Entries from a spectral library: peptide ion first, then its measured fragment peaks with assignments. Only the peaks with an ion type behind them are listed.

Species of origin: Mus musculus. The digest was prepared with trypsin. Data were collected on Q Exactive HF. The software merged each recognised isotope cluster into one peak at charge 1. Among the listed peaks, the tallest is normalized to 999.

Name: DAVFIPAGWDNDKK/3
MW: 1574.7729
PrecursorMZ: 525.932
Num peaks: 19
141.102 61 internal PA-CO
147.113 53 y(1)
159.076 184 a(2)
169.097 44 internal PA
187.071 184 b(2)
219.149 89 internal VF-CO
226.119 15 internal PAG
233.165 130 internal FI-CO
247.144 121 internal VF
261.159 16 internal FI
275.207 75 y(2)
286.139 69 b(3)
473.178 42 internal GWDN
504.279 27 y(4)
619.303 37 y(5)
862.406 140 y(7)
933.441 108 y(8)
1030.495 999 y(9)
1143.579 37 y(10)
Estimated probability: 0.99

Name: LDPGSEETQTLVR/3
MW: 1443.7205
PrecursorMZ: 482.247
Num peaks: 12
158.092 53 y(1)-NH3
175.119 624 y(1)
201.123 396 a(2)
229.118 296 b(2)
257.161 51 y(2)-NH3
274.187 258 y(2)
387.270 349 y(3)
488.319 999 y(4)
600.304 58 y(11)-NH3²⁺
616.377 255 y(5)
717.426 143 y(6)
1119.565 198 y(10)
Estimated probability: 0.99